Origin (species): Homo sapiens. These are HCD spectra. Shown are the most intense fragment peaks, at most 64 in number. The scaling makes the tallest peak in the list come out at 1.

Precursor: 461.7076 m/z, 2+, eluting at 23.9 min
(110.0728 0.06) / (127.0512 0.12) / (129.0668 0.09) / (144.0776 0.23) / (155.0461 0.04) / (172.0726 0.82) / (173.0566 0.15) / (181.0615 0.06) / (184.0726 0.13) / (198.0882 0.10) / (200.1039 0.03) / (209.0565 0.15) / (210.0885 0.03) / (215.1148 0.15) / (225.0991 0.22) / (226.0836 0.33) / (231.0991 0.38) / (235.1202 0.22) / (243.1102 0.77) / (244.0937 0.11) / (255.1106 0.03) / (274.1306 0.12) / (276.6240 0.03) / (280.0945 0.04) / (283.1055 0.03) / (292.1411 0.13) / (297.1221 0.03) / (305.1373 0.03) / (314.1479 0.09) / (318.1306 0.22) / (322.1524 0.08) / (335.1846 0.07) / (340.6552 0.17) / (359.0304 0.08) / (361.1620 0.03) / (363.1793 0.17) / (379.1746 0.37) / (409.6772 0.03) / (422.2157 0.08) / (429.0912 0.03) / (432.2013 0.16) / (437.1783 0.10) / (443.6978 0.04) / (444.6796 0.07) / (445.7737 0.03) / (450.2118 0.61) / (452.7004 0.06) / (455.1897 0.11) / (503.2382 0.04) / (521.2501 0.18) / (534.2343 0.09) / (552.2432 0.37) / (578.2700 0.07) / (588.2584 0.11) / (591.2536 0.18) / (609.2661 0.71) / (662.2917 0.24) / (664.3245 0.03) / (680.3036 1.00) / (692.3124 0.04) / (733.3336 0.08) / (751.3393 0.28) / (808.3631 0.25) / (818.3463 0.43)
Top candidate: NGAAGPHSPD
Posterior probability: 99%
Modified residues: none | Elemental formula: C37H55N13O15 | Theoretical neutral mass: 921.3941 Da | Precursor error: +7.1 ppm | Share of listed intensity explained: 79% | Backbone bonds with an ion: 8 of 9 | Protein match: Cdc42 effector protein 4 (CDC42EP4, Q9H3Q1) | Location: 167-176 | Protein's organism: Homo sapiens
Annotation:
Imm-H: 110.0728
int GA: 129.0668
a2: 144.0776
b2-NH3: 155.0461
b2: 172.0726
int GAA: 200.1039
a3: 215.1148
b3-H2O: 225.0991
b3-NH3: 226.0836
y2: 231.0991
int PH: 235.1202
b3: 243.1102
y5^2+: 276.6240
int GPH: 292.1411
b4-NH3: 297.1221
y6^2+: 305.1373
b4: 314.1479
y3: 318.1306
int PHS: 322.1524
y7^2+: 340.6552
int AGPH: 363.1793
int GPHS: 379.1746
y4-H2O: 437.1783
b6-H2O: 450.2118
parent-H2O^2+: 452.7004
y4: 455.1897
y5-H2O: 534.2343
y5: 552.2432
b7-NH3: 588.2584
y6-H2O: 591.2536
y6: 609.2661
y7-H2O: 662.2917
a8: 664.3245
y7: 680.3036
b8: 692.3124
y8-H2O: 733.3336
y8: 751.3393
y9: 808.3631